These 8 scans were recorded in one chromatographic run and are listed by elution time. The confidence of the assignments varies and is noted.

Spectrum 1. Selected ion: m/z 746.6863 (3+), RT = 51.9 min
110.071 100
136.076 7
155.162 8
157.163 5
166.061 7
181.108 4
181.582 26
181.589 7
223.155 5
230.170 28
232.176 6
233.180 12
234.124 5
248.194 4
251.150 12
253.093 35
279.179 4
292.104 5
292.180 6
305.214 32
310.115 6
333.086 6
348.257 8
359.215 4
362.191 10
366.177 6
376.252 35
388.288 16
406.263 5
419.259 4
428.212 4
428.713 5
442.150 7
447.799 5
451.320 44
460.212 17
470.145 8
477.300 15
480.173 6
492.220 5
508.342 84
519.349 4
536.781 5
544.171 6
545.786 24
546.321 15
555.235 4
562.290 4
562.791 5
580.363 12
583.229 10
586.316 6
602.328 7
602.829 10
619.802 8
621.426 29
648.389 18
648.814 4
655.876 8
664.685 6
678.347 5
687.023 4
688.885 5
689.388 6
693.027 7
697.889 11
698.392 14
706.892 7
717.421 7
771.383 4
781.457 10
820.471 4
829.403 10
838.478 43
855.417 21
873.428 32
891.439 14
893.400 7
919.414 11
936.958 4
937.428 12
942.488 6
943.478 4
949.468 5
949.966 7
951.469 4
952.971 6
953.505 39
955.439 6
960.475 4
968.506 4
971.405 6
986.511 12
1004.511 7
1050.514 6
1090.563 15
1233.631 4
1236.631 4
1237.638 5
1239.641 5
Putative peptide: (tmtpro)-ATS(ph)M(ox)EDIHDGC(cam)IGK(tmtpro) (confidence 99%)
PTMs: a TMTpro tag on the N-terminus, phosphorylation on S3, oxidation on M4, carbamidomethylation on C11 and a TMTpro tag on K14 | Precursor mass error: +0.7 ppm | Intensity explained: 51% | Bonds covered: 10 of 13 | Observed mass: 2237.037 Da | Residues whose order the peaks leave open: S3-D6
Assignments: 110.071 (immonium H), 223.155 (IH-CO internal), 251.150 (IH internal), 253.093 (HD internal), 305.214 (cleaved tag), 310.115 (HDG internal), 333.086 (DGC(cam) internal), 348.257 (a_1), 366.177 (DIH internal), 376.252 (b_1), 451.320 (y_1), 470.145 (HDGC(cam) internal), 477.300 (b_2), 508.342 (y_2), 536.781 (y_7-H2O^2), 545.786 (y_7^2), 546.321 (b_3-H3PO4), 602.328 (y_8^2), 621.426 (y_3), 781.457 (y_4), 838.478 (y_5), 937.428 (b_6-H3PO4), 953.505 (y_6), 971.405 (b_6-CH4SO), 1050.514 (b_7-H3PO4), 1090.563 (y_7)

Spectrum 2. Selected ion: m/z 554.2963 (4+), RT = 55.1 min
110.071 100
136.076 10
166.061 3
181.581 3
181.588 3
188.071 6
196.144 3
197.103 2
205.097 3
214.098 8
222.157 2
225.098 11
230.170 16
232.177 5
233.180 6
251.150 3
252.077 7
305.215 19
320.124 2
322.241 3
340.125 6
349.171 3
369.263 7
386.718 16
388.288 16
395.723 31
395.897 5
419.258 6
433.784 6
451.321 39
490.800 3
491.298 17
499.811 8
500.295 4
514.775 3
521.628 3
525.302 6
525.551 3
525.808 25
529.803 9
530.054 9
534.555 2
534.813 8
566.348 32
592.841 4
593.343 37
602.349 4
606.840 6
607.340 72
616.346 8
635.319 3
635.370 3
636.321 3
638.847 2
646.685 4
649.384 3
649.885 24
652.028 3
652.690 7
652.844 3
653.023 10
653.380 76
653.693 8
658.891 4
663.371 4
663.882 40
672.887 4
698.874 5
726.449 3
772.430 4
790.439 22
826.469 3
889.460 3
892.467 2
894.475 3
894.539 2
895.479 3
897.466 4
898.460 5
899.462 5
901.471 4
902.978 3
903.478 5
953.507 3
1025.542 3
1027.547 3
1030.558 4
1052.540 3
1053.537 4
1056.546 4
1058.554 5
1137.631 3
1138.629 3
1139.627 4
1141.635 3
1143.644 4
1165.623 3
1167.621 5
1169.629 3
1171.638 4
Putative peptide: (tmtpro)-K(tmtpro)EDS(ph)YIHSDK(tmtpro) (confidence 99%)
PTMs: a TMTpro tag on the N-terminus, a TMTpro tag on K1, phosphorylation on S4 and a TMTpro tag on K10 | Precursor mass error: +0.4 ppm | Intensity explained: 59% | Bonds covered: 7 of 9 | Observed mass: 2213.156 Da | Residues whose order the peaks leave open: S4-I6
Assignments: 110.071 (immonium H), 136.076 (immonium Y), 197.103 (HS-CO internal), 225.098 (HS internal), 251.150 (IH internal), 305.215 (cleaved tag), 340.125 (HSD internal), 369.263 (b_1^2), 386.718 (y_4-H2O^2), 395.723 (y_4^2), 433.784 (b_2^2), 451.321 (y_1), 491.298 (b_3^2), 525.808 (b_4-H3PO4^2), 529.803 (parent-H3PO4^4), 530.054 (parent-H3PO4^4 isotope), 566.348 (y_2), 607.340 (b_5-H3PO4^2), 635.370 (y_3-H2O), 653.380 (y_3), 663.882 (b_6-H3PO4^2), 772.430 (y_4-H2O), 790.439 (y_4)

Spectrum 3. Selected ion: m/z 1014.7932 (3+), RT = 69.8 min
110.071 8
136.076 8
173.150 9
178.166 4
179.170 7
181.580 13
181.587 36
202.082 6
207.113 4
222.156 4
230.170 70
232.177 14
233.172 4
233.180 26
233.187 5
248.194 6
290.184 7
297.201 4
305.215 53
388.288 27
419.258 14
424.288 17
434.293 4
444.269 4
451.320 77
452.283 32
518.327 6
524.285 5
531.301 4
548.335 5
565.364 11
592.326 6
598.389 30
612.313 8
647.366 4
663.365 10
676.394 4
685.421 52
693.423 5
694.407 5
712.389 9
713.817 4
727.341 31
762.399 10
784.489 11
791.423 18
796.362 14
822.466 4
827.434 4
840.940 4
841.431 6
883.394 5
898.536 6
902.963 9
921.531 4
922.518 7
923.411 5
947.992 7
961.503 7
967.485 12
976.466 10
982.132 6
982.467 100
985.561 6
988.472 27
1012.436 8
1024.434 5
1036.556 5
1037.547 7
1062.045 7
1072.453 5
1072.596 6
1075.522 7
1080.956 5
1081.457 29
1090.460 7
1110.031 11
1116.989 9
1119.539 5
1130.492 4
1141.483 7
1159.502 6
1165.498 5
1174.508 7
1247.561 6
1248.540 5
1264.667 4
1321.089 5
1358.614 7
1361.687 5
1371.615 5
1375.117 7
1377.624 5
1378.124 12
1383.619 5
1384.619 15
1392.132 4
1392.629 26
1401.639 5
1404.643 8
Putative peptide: (tmtpro)-FC(cam)DS(ph)SEEREGSSNTSSNVSFK(tmtpro) (confidence 65%); or (tmtpro)-FC(cam)DSS(ph)EEREGSSNTSSNVSFK(tmtpro) (confidence 25%)
The peaks do not settle the modification site.
Observed mass: 3041.358 Da
Assignments, assuming the first: 305.215 (cleaved tag), 424.288 (a_1), 434.293 (y_1-NH3), 451.320 (y_1), 452.283 (b_1), 598.389 (y_2), 612.313 (b_2), 685.421 (y_3), 713.817 (b_9-H3PO4^2), 727.341 (b_3), 784.489 (y_4), 796.362 (b_4-H3PO4), 883.394 (b_5-H3PO4), 898.536 (y_5), 982.132 (parent-H3PO4^3), 985.561 (y_6), 1012.436 (b_6-H3PO4), 1072.596 (y_7), 1080.956 (b_17-H3PO4^2), 1130.492 (b_18-H3PO4^2), 1141.483 (b_7-H3PO4)

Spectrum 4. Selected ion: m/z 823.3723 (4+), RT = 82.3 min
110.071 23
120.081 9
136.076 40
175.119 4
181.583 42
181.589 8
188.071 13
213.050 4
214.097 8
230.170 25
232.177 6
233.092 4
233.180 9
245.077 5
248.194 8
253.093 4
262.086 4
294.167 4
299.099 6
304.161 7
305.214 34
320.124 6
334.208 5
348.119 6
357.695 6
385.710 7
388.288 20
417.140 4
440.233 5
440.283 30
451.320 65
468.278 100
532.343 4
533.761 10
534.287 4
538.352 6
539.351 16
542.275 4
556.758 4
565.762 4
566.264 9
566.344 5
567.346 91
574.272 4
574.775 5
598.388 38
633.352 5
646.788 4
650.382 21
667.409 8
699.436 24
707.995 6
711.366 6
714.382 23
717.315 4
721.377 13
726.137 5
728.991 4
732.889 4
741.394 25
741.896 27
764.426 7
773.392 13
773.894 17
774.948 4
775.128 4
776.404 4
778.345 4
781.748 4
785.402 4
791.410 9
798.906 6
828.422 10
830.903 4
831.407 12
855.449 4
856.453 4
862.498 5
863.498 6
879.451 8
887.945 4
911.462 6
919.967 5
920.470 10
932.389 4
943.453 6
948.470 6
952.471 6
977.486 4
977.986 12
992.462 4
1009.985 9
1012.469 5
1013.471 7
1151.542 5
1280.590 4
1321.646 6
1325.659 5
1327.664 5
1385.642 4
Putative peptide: (tmtpro)-YVM(ox)NDS(ph)YDELDHRENM(ox)YTFK(tmtpro) (confidence 85%); or (tmtpro)-YVM(ox)NDSY(ph)DELDHRENM(ox)YTFK(tmtpro) (confidence 10%)
The peaks do not settle the modification site.
PTMs: a TMTpro tag on the N-terminus, oxidation on M3, phosphorylation on S6, oxidation on M16 and a TMTpro tag on K20 | Precursor mass error: +0.2 ppm | Intensity explained: 58% | Bonds covered: 11 of 19 | Observed mass: 3289.460 Da | Residues whose order the peaks leave open: S6-L10, H12-M16
Assignments, assuming the first: 110.071 (immonium H), 120.081 (immonium F), 136.076 (immonium Y), 245.077 (DE internal), 253.093 (DH internal), 262.086 (M(ox)N internal), 294.167 (HR internal), 305.214 (cleaved tag), 440.283 (a_1), 451.320 (y_1), 468.278 (b_1), 539.351 (a_2), 567.346 (b_2), 598.388 (y_2), 650.382 (b_3-CH4SO), 699.436 (y_3), 714.382 (b_3), 741.394 (y_9-CH4SO^2), 741.896 (y_9-CH4SO^2 isotope), 764.426 (b_4-CH4SO), 773.392 (y_9^2), 773.894 (y_9^2 isotope), 798.906 (y_10-CH4SO^2), 828.422 (b_4), 830.903 (y_10^2), 862.498 (y_4), 879.451 (b_5-CH4SO), 943.453 (b_5), 1012.469 (b_6-H3PO4)

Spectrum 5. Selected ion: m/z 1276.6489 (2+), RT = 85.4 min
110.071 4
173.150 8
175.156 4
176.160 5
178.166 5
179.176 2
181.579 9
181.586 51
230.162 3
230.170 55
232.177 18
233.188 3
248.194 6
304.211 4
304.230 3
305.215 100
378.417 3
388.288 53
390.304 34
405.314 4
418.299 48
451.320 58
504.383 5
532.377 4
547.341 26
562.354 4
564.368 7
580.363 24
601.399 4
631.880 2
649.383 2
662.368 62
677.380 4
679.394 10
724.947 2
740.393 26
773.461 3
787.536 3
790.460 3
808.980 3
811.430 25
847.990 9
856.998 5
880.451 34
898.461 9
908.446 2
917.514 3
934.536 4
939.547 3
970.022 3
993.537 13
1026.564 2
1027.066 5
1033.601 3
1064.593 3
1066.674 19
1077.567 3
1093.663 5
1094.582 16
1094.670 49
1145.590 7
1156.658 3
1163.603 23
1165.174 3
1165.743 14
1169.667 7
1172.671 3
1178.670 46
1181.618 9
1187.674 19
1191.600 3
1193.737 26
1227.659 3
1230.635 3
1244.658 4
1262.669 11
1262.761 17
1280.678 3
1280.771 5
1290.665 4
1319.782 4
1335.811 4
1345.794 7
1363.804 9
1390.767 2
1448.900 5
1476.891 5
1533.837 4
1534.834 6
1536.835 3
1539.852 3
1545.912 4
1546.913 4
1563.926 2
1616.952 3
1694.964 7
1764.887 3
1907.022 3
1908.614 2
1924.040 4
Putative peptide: (tmtpro)-IEDK(tmtpro)VS(ph)TIS(ph)AC(cam)EK(tmtpro) (confidence 95%); or (tmtpro)-IEDK(tmtpro)VST(ph)IS(ph)AC(cam)EK(tmtpro) (confidence 5%)
The peaks do not settle the modification site.
PTMs: a TMTpro tag on the N-terminus, a TMTpro tag on K4, phosphorylation on S6, phosphorylation on S9, carbamidomethylation on C11 and a TMTpro tag on K13 | Precursor mass error: +0.2 ppm | Intensity explained: 53% | Bonds covered: 9 of 12 | Observed mass: 2551.283 Da | Residues whose order the peaks leave open: S6-S9
Assignments, assuming the first: 305.215 (cleaved tag), 390.304 (a_1), 418.299 (b_1), 451.320 (y_1), 504.383 (K(tmtpro)V-CO internal), 532.377 (K(tmtpro)V internal), 547.341 (b_2), 562.354 (y_2-H2O), 580.363 (y_2), 631.880 (b_6-H3PO4^2), 662.368 (b_3), 677.380 (EDK(tmtpro) internal), 740.393 (y_3), 811.430 (y_4), 880.451 (y_5-H3PO4), 993.537 (y_6-H3PO4), 1066.674 (a_4), 1094.582 (y_7-H3PO4), 1094.670 (b_4), 1165.743 (a_5), 1193.737 (b_5), 1227.659 (parent-H3PO4^2), 1262.761 (b_6-H3PO4), 1363.804 (b_7-H3PO4), 1476.891 (b_8-H3PO4)

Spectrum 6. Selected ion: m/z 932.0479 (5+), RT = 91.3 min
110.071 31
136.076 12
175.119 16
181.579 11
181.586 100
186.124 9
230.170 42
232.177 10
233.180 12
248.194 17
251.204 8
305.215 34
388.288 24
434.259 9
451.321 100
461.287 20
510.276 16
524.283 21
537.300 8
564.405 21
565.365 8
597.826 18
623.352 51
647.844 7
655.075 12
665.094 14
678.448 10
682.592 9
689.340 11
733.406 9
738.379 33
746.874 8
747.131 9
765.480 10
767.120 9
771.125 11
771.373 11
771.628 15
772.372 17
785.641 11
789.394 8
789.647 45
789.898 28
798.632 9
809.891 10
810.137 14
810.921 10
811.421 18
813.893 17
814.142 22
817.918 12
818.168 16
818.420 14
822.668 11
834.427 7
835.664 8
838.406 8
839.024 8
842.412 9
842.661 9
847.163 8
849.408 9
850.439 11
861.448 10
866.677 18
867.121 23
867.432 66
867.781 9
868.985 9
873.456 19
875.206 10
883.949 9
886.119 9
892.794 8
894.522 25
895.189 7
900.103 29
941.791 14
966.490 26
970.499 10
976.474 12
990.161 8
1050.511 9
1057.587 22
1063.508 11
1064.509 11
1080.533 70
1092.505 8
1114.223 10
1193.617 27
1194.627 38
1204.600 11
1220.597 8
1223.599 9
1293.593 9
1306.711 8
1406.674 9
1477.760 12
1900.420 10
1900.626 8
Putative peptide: (tmtpro)-K(tmtpro)S(ph)DEEDNES(ph)VK(tmtpro)HENHVNDGNLLNVEDVYSVR (confidence 90%)
PTMs: a TMTpro tag on the N-terminus, a TMTpro tag on K1, phosphorylation on S2, phosphorylation on S9 and a TMTpro tag on K11 | Precursor mass error: +0.7 ppm | Intensity explained: 26% | Bonds covered: 10 of 30 | Observed mass: 4655.203 Da | Residues whose order the peaks leave open: K1-D3, E4-D18, G19-N20, V24-E25, Y28-V30
Assignments: 110.071 (immonium H), 136.076 (immonium Y), 175.119 (y_1), 305.215 (cleaved tag), 461.287 (b_3-H3PO4^2), 510.276 (b_3^2), 524.283 (y_4), 623.352 (y_5), 647.844 (b_6-H3PO4^2), 738.379 (y_6), 849.408 (y_7-H2O), 966.490 (y_8), 1063.508 (y_9-NH3), 1064.509 (y_9-NH3 isotope), 1080.533 (y_9), 1193.617 (y_10), 1194.627 (y_10 isotope), 1306.711 (y_11), 1477.760 (y_13)

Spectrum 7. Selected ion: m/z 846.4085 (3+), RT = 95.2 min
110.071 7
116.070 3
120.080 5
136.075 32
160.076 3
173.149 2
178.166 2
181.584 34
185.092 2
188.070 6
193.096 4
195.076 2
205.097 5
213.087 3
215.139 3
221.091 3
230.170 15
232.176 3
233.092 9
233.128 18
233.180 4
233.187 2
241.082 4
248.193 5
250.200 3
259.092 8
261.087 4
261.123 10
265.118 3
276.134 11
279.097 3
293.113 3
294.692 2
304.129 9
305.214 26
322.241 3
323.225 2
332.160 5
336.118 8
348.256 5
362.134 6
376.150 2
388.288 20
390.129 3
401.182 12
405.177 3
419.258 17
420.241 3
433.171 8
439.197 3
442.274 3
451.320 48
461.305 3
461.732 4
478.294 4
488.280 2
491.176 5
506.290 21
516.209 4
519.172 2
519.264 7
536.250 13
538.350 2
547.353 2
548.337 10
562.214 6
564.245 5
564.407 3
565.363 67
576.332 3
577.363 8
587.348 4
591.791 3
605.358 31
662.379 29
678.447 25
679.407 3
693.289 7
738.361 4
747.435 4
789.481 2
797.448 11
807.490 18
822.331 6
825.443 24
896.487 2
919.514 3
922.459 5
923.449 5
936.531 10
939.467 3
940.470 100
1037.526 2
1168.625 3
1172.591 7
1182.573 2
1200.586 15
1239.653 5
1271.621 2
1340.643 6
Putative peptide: (tmtpro)-NSVGYDPYAS(ph)YEEINK(tmtpro) (confidence 99%)
PTMs: a TMTpro tag on the N-terminus, phosphorylation on S10 and a TMTpro tag on K16 | Precursor mass error: +0.7 ppm | Intensity explained: 69% | Bonds covered: 14 of 15 | Observed mass: 2536.204 Da | Residues whose order the peaks leave open: S10-Y11
Assignments: 136.075 (immonium Y), 185.092 (DP-CO internal), 193.096 (GY-CO internal), 213.087 (DP internal), 221.091 (GY internal), 233.128 (PY-CO internal), 241.082 (EE-H2O internal), 259.092 (EE internal), 261.123 (PY internal), 265.118 (YE-CO internal), 279.097 (YD internal), 293.113 (YE internal), 305.214 (cleaved tag), 332.160 (PYA internal), 336.118 (GYD internal), 376.150 (YDP internal), 419.258 (b_1), 433.171 (GYDP internal), 451.320 (y_1), 478.294 (a_2), 488.280 (b_2-H2O), 506.290 (b_2), 547.353 (y_2-H2O), 548.337 (y_2-NH3), 565.363 (y_2), 577.363 (a_3), 587.348 (b_3-H2O), 605.358 (b_3), 662.379 (b_4), 678.447 (y_3), 789.481 (y_4-H2O), 797.448 (a_5), 807.490 (y_4), 825.443 (b_5), 919.514 (y_5-NH3), 922.459 (b_6-H2O), 923.449 (b_6-NH3), 936.531 (y_5), 940.470 (b_6), 1037.526 (b_7), 1168.625 (y_7-H3PO4), 1172.591 (a_8), 1182.573 (b_8-H2O), 1200.586 (b_8), 1239.653 (y_8-H3PO4), 1271.621 (b_9), 1340.643 (b_10-H3PO4)

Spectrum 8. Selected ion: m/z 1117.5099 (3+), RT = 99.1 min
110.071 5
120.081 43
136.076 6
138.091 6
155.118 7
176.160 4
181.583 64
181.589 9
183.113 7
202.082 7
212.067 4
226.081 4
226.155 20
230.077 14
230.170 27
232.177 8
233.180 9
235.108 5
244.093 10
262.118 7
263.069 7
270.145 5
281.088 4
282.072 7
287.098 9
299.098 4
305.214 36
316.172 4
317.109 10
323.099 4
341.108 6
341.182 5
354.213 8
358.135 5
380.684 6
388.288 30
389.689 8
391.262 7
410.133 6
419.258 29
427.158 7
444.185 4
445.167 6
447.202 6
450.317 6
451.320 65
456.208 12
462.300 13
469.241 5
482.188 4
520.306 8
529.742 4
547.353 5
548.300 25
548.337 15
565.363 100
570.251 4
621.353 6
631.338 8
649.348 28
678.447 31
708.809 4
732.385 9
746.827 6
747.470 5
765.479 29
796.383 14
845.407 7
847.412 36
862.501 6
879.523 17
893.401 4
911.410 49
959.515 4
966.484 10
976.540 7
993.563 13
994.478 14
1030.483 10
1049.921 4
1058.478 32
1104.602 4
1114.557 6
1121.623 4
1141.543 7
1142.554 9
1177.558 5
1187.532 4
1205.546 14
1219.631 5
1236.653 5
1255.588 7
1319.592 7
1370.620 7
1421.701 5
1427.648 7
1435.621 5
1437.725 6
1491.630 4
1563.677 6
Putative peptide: (tmtpro)-NETM(ox)DFFNDGAAS(ph)ISNDQNNSINK(tmtpro) (confidence 90%); or (tmtpro)-NETM(ox)DFFNDGAASIS(ph)NDQNNSINK(tmtpro) (confidence 5%)
The peaks do not settle the modification site.
PTMs: a TMTpro tag on the N-terminus, oxidation on M4, phosphorylation on S13 and a TMTpro tag on K24 | Precursor mass error: +0.7 ppm | Intensity explained: 68% | Bonds covered: 18 of 23 | Observed mass: 3349.508 Da | Residues whose order the peaks leave open: D9-G10, A11-I14, S15-N16
Assignments, assuming the first: 120.081 (immonium F), 202.082 (SN internal), 230.077 (ND internal), 244.093 (DQ internal), 262.118 (FN internal), 263.069 (M(ox)D internal), 281.088 (S(ph)I internal), 287.098 (NDG internal), 299.098 (SND-H2O internal), 305.214 (cleaved tag), 317.109 (SND internal), 358.135 (NDQ internal), 391.262 (a_1), 419.258 (b_1), 444.185 (QNNS internal), 445.167 (SNDQ internal), 451.320 (y_1), 520.306 (a_2), 547.353 (y_2-H2O), 548.300 (b_2), 548.337 (y_2-NH3), 565.363 (y_2), 621.353 (a_3), 631.338 (b_3-H2O), 649.348 (b_3), 678.447 (y_3), 732.385 (b_4-CH4SO), 747.470 (y_4-H2O), 765.479 (y_4), 796.383 (b_4), 847.412 (b_5-CH4SO), 862.501 (y_5-NH3), 879.523 (y_5), 893.401 (b_5-H2O), 911.410 (b_5), 976.540 (y_6-NH3), 993.563 (y_6), 994.478 (b_6-CH4SO), 1030.483 (a_6), 1058.478 (b_6), 1104.602 (y_7-NH3), 1121.623 (y_7), 1141.543 (b_7-CH4SO), 1142.554 (b_7-CH4SO isotope), 1177.558 (a_7), 1187.532 (b_7-H2O), 1205.546 (b_7), 1219.631 (y_8-NH3), 1236.653 (y_8), 1255.588 (b_8-CH4SO), 1319.592 (b_8), 1370.620 (b_9-CH4SO), 1427.648 (b_10-CH4SO), 1437.725 (y_10), 1491.630 (b_10)

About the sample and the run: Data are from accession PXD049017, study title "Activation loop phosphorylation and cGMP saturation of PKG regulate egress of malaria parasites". Source organism: Plasmodium falciparum 3D7. Recorded for this sample: strain: 3D7; material: schizonts; treatment: compound 2 for 2 h then washout for 15 min; extract: phosphopeptides (SMOAC TiO2 and Fe-NTA), high pH reversed-phase fraction; tmt mix: PKG-GFP control, pkg T695A and pkg T695E lines (rapamycin treated), 3 biological x 2 technical replicates; fraction: 4. For digestion, trypsin was used. Spectra were recorded on Orbitrap Eclipse using HCD fragmentation.